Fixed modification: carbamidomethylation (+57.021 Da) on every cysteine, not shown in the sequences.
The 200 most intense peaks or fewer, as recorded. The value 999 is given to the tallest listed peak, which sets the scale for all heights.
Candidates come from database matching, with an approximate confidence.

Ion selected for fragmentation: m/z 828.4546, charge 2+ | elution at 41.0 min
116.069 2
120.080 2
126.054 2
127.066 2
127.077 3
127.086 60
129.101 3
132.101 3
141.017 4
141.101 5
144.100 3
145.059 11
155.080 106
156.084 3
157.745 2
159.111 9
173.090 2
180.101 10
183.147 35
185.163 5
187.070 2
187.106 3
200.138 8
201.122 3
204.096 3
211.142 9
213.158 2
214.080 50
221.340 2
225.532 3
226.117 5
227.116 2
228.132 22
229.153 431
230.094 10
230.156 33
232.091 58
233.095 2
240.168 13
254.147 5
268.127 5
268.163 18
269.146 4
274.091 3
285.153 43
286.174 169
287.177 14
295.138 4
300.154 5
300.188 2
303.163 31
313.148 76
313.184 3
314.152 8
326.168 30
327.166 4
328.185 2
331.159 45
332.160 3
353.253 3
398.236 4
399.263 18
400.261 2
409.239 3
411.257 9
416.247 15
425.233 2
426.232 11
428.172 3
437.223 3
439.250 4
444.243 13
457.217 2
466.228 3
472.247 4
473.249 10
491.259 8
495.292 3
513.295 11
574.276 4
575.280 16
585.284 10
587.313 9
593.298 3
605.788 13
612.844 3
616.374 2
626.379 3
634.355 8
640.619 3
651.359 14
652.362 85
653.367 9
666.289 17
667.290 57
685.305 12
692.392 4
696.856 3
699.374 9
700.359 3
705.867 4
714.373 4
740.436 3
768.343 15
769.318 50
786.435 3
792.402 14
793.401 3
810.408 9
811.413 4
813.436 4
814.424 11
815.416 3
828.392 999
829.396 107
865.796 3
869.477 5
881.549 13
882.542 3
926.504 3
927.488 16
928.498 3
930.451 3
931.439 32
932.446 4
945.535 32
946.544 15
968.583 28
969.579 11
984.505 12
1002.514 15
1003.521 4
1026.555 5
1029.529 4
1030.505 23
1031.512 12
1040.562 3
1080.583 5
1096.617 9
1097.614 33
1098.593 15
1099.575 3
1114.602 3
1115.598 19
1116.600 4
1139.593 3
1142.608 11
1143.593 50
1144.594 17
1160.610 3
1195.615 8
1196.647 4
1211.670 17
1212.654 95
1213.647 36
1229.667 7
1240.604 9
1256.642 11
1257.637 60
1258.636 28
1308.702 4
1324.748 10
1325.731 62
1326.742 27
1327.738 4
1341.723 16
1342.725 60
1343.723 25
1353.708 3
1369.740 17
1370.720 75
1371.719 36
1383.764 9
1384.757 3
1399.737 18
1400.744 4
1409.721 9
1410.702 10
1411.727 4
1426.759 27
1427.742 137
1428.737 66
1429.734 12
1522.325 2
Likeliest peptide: SGSVIDQ(deam)SRVLNLGPI
Estimated confidence: very strong
Modifications: deamidation on Q7
Elemental formula: C71H122N20O25
Monoisotopic mass: 1654.8890 Da
Precursor mass error: +3.4 ppm
Matched intensity: 54%
Bonds covered: 14 of 15
Protein: Uromodulin (UMOD, P07911)
Protein positions: 589-604
Precursor neutral mass: 1654.895 Da
Order not fixed by the main ion series: S1-G2
Peak annotations:
y2 229.15
y3 286.17
b14 1427.74
int GP 155.08
y11 1212.65
b4-H2O 313.15
b13 1370.72
b14 isotope 1428.74
y12 1325.73
int GP-CO 127.09
a13 1342.73
b12 1257.64
b3 232.09
b3-H2O 214.08
b11 1143.59
b4 331.16
int NLG 285.15
y11 isotope 1213.65
b13 isotope 1371.72
y10 1097.61
y2 isotope 230.16
b9 931.44
a4 303.16
y9 968.58
b12 isotope 1258.64
y12 isotope 1326.74
a13 isotope 1343.72
b10 1030.51
int LN 228.13
a11 1115.60
y4 399.26
a14 1399.74
y3-H2O 268.16
b11 isotope 1144.59
a5 416.25
a10 1002.51
y3 isotope 287.18
b5 444.24
y8 881.55
b14 2nd isotope 1429.73
b10 isotope 1031.51
y9 isotope 969.58
b2 145.06
y5 513.30
b5-H2O 426.23
b14-NH3 1410.70
y2-H2O 211.14
int SV-CO 159.11
b14-H2O 1409.72
b12-NH3 1240.60
int LN-CO 200.14
y11-NH3 1195.62
b4-H2O isotope 314.15
int VI-CO 185.16
y10-NH3 1080.58
int LNLG 398.24
a14 isotope 1400.74
b9 isotope 932.45
a10 isotope 1003.52
b14++ 714.37
y12 2nd isotope 1327.74
a11 isotope 1116.60
int Q(deam)SRV 472.25
b14-NH3++ 705.87
y12-NH3 1308.70
a3 204.10
b9++ 466.23
b4 isotope 332.16
int SV 187.11
y6 626.38
y1 132.10
int GP isotope 156.08
b9-H2O++ 457.22
int VID 328.19
int VI 213.16
b3 isotope 233.10
int SVI 300.19

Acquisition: Taxon: Homo sapiens. Urine ultrafiltration separating proteins (retentate, digested) from endogenous peptides (filtrate); each fractionated into pooled fractions (3-5, 6, 7-9); LC-MS/MS on Q Exactive, duplicate injections. Experimental condition: material: urine; clinical group: healthy; extract: endogenous peptide fraction (ultrafiltrate); fraction: fraction 6; method: LC-MS/MS, Q Exactive. Fragmentation by HCD.